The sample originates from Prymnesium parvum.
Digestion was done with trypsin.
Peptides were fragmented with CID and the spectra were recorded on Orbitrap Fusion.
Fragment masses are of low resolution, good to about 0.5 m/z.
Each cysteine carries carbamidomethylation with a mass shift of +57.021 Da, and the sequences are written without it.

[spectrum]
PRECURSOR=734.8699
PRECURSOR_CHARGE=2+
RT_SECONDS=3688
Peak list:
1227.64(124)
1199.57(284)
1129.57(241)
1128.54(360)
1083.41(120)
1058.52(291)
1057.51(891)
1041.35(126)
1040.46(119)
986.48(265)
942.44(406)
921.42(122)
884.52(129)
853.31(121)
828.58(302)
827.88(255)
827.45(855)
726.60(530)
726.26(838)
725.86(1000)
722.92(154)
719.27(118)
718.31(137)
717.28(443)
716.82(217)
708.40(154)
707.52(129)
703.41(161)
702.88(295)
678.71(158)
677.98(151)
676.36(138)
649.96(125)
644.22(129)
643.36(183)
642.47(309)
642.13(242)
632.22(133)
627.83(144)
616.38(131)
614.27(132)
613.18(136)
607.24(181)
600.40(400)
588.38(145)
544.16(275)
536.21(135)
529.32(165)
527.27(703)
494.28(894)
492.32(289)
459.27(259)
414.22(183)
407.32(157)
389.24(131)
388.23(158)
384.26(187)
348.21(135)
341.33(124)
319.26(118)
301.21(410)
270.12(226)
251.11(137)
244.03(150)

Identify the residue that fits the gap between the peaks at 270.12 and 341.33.
Here the gap is 71.21, a match for alanine (A) with its residue mass of 71.04.

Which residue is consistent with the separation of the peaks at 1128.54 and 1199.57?
The observed gap, 71.03, agrees with the residue mass of alanine (A), 71.04.

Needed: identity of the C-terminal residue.
Arginine, i.e. R.

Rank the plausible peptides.
LGVAADDPAAEAAAAR
Confidence: 99%

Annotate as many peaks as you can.
270.12: b3, 341.33: b4, 384.26: a5, 388.23: y4, 414.22: y9++, 459.27: y5, 527.27: b6, 529.32: y11++, 588.38: y6, 600.40: y13++, 649.96: y14++, 725.86: parent-H2O++, 827.45: y9, 942.44: y10, 1040.46: y11-NH3, 1057.51: y11, 1058.52: y11 isotope, 1128.54: y12, 1129.57: y12 isotope, 1199.57: y13

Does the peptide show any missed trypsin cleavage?
It has none.

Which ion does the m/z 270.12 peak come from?
That peak, m/z 270.12, is b3: the first 3 residues (LGV), charge 1+.